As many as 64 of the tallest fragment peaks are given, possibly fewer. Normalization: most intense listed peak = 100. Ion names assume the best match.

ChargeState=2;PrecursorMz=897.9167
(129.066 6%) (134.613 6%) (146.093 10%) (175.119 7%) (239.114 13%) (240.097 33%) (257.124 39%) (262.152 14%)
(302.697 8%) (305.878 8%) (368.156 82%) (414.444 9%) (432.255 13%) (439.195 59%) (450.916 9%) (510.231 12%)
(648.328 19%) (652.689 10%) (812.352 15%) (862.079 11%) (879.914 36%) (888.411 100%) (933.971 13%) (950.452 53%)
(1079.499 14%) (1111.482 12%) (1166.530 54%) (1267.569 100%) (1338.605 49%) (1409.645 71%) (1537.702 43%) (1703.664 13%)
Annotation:
y1: 175.119
b2-H2O: 239.114
b2-NH3: 240.097
b2: 257.124
b3-NH3: 368.156
y4: 432.255
b4-NH3: 439.195
b5-NH3: 510.231
y6: 648.328
p-H2O^2+: 888.411
y9: 950.452
y10: 1079.499
y11: 1166.530
y12: 1267.569
y13: 1338.605
y14: 1409.645
y15: 1537.702
Sequence: QQQAATSESSQSEASVR at M+1, 90%
Monoisotopic mass: 1792.8187 Da; Share of listed intensity explained: 81%; Cleavages seen: 10 of 16; Protein: E3 ubiquitin-protein ligase HUWE1 (HUWE1, Q7Z6Z7); Measured neutral mass: 1793.819 Da (M+1 peak)

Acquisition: The origin of the sample is Homo sapiens. Recorded for this sample: run type: fraction series; strain: MHCC97H; material: cells; health: hepatocellular carcinoma; method: Q Exactive, data-dependent LC-MS/MS; fraction: fraction 13. Fragmentation type: HCD.